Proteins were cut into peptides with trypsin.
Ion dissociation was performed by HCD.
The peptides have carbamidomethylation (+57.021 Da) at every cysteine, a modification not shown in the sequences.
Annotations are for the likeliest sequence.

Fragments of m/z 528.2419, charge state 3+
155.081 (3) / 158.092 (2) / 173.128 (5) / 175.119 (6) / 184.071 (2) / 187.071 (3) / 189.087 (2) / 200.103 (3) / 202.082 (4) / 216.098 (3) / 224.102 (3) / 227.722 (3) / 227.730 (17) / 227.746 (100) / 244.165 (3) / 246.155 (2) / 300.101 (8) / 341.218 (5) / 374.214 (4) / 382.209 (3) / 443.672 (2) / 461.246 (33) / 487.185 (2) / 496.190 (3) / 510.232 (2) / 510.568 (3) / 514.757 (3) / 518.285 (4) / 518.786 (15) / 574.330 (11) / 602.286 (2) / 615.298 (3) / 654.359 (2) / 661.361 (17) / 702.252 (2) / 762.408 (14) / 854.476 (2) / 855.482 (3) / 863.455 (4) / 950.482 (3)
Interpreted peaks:
  158.092 y1-NH3+
  175.119 y1+
  187.071 b2+
  246.155 y2+
  300.101 b3-H2O+
  374.214 y3+
  461.246 y4+
  574.330 y5+
  661.361 y6+
  702.252 b7-H2O+
  762.408 y7+
  863.455 y8+
  950.482 y9+
Peptide: EGMSNNSTTSISQAR 0.99
Formula: C60H103N21O27S; Monoisotopic mass: 1581.7053 Da; Share of listed intensity explained: 35%; Neutral mass: 1581.704 Da